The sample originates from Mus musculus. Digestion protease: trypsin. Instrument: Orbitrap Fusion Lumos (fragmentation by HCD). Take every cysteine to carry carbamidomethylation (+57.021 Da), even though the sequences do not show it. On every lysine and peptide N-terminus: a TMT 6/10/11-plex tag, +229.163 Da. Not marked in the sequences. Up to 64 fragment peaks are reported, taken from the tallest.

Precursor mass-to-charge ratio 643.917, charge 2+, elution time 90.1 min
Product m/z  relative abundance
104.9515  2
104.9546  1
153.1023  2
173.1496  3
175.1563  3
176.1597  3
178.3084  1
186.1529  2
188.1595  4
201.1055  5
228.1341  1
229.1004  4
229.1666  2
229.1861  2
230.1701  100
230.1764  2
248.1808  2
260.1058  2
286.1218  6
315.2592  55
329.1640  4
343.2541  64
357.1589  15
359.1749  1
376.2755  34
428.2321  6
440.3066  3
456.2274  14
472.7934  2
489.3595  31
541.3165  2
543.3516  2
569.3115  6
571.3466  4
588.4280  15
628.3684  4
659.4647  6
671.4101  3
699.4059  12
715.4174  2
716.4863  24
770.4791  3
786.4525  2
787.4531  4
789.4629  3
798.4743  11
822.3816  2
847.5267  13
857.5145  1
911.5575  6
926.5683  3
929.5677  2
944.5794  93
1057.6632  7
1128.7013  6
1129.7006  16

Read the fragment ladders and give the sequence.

The uncharged mass of the precursor at m/z 643.917 (2+) is 1285.819 Da.

y ions, from the C-terminus, starting at water plus a proton (19.018):
y1 376.2755: +357.2577 = K(+229.16)
y2 489.3595: +113.0840 = L/I
y3 588.4280: +99.0685 = V
y4 659.4647: +71.0367 = A
y5 716.4863: +57.0216 = G
y6 847.5267: +131.0404 = M
y7 944.5794: +97.0527 = P
Gap between the last y ion and the whole peptide (MH+): 342.25 = L/I with the terminal +229.16

b ladder, starting at 1.007 for a proton, read from the N-terminus:
b1 343.2541: +342.2468 = L/I with the terminal +229.16
b2 440.3066: +97.0525 = P
b3 571.3466: +131.0400 = M
b4 628.3684: +57.0218 = G
b5 699.4059: +71.0375 = A
b6 798.4743: +99.0684 = V
b7 911.5575: +113.0832 = L/I
Gap from the last b ion to MH+ - H2O: 357.26 = K(+229.16)

LPMGAVIK is the matched peptide, and its calculated mass is 1285.820 Da. Telling L from I takes more than these masses.

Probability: 0.99
Annotated peaks: 201.11 (internal PM-CO), 228.13 (internal GAV), 229.10 (internal PM), 230.17 (whole tag), 260.11 (internal MGA), 286.12 (internal PMG), 315.26 (a1), 343.25 (b1), 357.16 (internal PMGA), 359.17 (internal MGAV), 376.28 (y1), 440.31 (b2), 456.23 (internal PMGAV), 472.79 (y7^2), 489.36 (y2), 543.35 (a3), 569.31 (internal PMGAVI), 571.35 (b3), 588.43 (y3), 628.37 (b4), 659.46 (y4), 671.41 (a5), 699.41 (b5), 716.49 (y5), 770.48 (a6), 798.47 (b6), 847.53 (y6), 911.56 (b7), 944.58 (y7)